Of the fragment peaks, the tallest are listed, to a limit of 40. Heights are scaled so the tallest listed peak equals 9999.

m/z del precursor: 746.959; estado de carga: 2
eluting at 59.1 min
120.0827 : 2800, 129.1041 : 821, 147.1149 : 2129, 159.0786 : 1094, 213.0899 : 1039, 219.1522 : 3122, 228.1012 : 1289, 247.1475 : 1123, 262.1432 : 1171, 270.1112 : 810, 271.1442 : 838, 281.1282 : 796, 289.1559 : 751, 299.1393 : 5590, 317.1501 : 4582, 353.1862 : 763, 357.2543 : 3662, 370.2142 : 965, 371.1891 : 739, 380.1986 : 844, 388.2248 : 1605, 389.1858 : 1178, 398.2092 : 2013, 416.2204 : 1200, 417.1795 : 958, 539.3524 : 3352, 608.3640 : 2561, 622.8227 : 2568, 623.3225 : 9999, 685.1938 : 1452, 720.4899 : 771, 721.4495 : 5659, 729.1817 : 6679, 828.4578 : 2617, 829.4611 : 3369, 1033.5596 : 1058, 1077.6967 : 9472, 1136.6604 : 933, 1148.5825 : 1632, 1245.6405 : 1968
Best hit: GTSAVPFLHLIPIK, 90%
Chemical formula: C72H117N17O17
Intensity explained: 52%
Stretches of unproven order: G1-T2, S3-A4, P6-L8, H9-I11, P12-I13
Fragment annotation: y9 at 1077.6967, internal-PFLHLI at 721.4495, b4-H2O at 299.1393, b4 at 317.1501, y3 at 357.2543, y9²⁺ at 539.3524, immonium F at 120.0827, internal-PFLHL at 608.3640, y1 at 147.1149, b5-H2O at 398.2092, a5 at 388.2248, b3-H2O at 228.1012, b5 at 416.2204, b2 at 159.0786, b11 at 1136.6604, y1-H2O at 129.1041, y6 at 720.4899, a4 at 289.1559

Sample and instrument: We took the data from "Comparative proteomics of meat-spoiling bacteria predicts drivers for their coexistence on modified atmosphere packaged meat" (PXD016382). Conditions of this sample: material: bacterial cells; medium: meat simulation medium; time: exponential growth phase. Digestion was done with trypsin. The instrument in this experiment was Q Exactive HF-X; ions were fragmented by HCD.